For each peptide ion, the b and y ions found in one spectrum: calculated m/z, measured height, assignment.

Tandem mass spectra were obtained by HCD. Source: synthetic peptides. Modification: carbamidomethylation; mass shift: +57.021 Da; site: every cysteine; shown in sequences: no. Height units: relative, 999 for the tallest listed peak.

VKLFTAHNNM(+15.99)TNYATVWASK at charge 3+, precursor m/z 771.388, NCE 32
147.113/250 "y1"
228.171/679 "b2"
234.145/619 "y2"
305.182/529 "y3"
341.255/310 "b3"
488.323/40 "b4"
491.261/999 "y4"
513.280/40 "b9²⁺"
586.798/80 "b10²⁺"
590.330/230 "y5"
637.322/30 "b11²⁺"
691.377/430 "y6"
694.343/50 "b12²⁺"
762.414/519 "y7"
775.875/40 "b13²⁺"
797.467/40 "b7"
826.878/240 "y14²⁺"
861.917/40 "b15²⁺"
912.920/130 "y16²⁺"
925.478/310 "y8"
986.455/360 "y17²⁺"
1039.521/270 "y9"
1042.997/490 "y18²⁺"
1140.568/170 "y10"

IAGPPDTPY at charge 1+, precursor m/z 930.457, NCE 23
279.134/30 "y2"
339.203/20 "b4"
380.182/30 "y3"
551.282/80 "b6"
592.261/30 "y5"
652.330/999 "b7"
689.314/480 "y6"
746.336/480 "y7"
749.383/30 "b8"
817.373/50 "y8"

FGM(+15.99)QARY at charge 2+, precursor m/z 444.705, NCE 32
182.081/444 "y1"
205.097/444 "b2"
338.182/222 "y2"
342.660/130 "y5²⁺"
352.133/74 "b3"
354.168/37 "b6²⁺"
371.171/37 "y6²⁺"
409.219/555 "y3"
537.278/906 "y4"
684.313/314 "y5"
707.329/37 "b6"
741.335/999 "y6"

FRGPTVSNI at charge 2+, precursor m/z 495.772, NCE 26
132.102/260 "y1"
246.145/360 "y2"
280.153/20 "b5²⁺"
304.177/90 "b2"
329.687/120 "b6²⁺"
333.177/220 "y3"
361.198/20 "b3"
373.203/90 "b7²⁺"
430.225/170 "b8²⁺"
432.245/30 "y4"
559.299/270 "b5"
658.367/999 "b6"
687.367/40 "y7"
745.399/669 "b7"
859.442/809 "b8"